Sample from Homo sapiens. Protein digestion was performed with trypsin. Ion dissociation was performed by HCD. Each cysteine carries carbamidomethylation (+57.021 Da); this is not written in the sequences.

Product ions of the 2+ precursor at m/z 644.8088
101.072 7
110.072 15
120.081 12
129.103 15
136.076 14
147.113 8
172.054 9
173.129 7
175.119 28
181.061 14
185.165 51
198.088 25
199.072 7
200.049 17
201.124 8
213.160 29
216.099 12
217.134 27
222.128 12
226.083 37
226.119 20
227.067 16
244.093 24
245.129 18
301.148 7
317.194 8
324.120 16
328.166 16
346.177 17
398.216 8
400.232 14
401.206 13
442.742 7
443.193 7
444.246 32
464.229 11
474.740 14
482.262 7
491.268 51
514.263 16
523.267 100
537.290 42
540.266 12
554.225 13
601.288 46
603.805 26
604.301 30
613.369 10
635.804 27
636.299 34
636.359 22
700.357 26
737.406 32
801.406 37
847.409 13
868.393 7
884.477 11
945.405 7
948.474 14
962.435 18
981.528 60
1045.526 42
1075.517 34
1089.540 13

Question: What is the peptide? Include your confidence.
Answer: QDPFTVHM(+15.99)AAR [0.99]

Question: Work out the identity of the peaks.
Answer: 523.267 y9++, 981.528 y9-CH4SO, 491.268 y9-CH4SO++, 601.288 y5, 1045.526 y9, 537.290 y5-CH4SO, 801.406 y7, 226.083 b2-H2O, 636.299 p-NH3++, 737.406 y7-CH4SO, 175.119 y1, 217.134 int PF-CO, 635.804 p-H2O++, 700.357 y6, 244.093 b2, 636.359 y6-CH4SO, 245.129 int PF, 346.177 int PFT, 324.120 b3-NH3, 227.067 b2-NH3, 514.263 y9-H2O++, 328.166 int PFT-H2O, 110.072 imm(H), 400.232 y4-CH4SO, 474.740 y8++, 948.474 y8, 401.206 y7++, 216.099 a2, 120.081 imm(F), 464.229 y4, 884.477 y8-CH4SO, 317.194 y3, 201.124 int TV, 173.129 int TV-CO, 101.072 a1, 301.148 y5++, 442.742 y8-CH4SO++

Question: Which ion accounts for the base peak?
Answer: The ion observed at m/z 523.267 is y9++. It represents the last 9 residues (PFTVHMAAR), charge 2+.